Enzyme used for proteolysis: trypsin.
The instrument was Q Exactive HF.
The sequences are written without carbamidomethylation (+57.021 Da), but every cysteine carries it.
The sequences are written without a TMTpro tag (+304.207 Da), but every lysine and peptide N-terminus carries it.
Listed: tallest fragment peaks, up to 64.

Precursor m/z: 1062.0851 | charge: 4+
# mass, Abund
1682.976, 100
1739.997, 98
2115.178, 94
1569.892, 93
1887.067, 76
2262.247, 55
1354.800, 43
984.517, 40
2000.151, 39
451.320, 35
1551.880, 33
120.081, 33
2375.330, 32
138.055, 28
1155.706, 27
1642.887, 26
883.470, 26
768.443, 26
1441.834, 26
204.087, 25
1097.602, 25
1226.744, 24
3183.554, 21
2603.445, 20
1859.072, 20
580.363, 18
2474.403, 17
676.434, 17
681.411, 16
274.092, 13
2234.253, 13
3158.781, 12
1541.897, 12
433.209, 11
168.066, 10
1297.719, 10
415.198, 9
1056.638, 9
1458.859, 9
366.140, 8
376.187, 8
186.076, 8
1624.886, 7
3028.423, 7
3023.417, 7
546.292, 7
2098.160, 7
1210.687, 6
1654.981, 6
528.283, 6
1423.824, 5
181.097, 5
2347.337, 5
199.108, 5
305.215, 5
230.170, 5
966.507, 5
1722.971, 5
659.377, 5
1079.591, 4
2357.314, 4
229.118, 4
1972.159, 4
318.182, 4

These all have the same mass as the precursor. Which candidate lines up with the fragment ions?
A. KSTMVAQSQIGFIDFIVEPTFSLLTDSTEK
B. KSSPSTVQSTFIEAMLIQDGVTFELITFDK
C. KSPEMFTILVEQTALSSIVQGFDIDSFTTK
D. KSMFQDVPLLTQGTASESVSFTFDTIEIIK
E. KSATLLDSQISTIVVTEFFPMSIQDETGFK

Final answer: A, KSTMVAQSQIGFIDFIVEPTFSLLTDSTEK. Matches (b and y ions) = 25 for A, 2 for B, 1 for C, 1 for D and 1 for E.

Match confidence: confident, 99%
Peak annotations: 451.320: y1; 580.363: y2; 681.411: y3; 768.443: y4; 883.470: y5; 984.517: y6; 1097.602: y7; 1210.687: y8; 1297.719: y9; 1642.887: y12; 1056.638: b4; 1155.706: b5; 1226.744: b6; 1354.800: b7; 1441.834: b8; 1569.892: b9; 1682.976: b10; 1739.997: b11; 1887.067: b12; 2000.151: b13; 2115.178: b14; 2262.247: b15; 2375.330: b16; 2474.403: b17; 2603.445: b18; 966.507: y6-H2O; 1079.591: y7-H2O; 1624.886: y12-H2O; 1423.824: b8-H2O; 1551.880: b9-H2O; 1722.971: b11-NH3; 2098.160: b14-NH3; 2357.314: b16-H2O; 1541.897: a9; 1654.981: a10; 1859.072: a12; 1972.159: a13; 2234.253: a15; 2347.337: a16; 181.097: int(PT-H2O); 199.108: int(PT); 229.118: int(ID); 318.182: int(IGF); 376.187: int(FID); 433.209: int(GFID); 546.292: int(PTFSL); 659.377: int(PTFSLL); 120.081: immonium F; 305.215: cleaved tag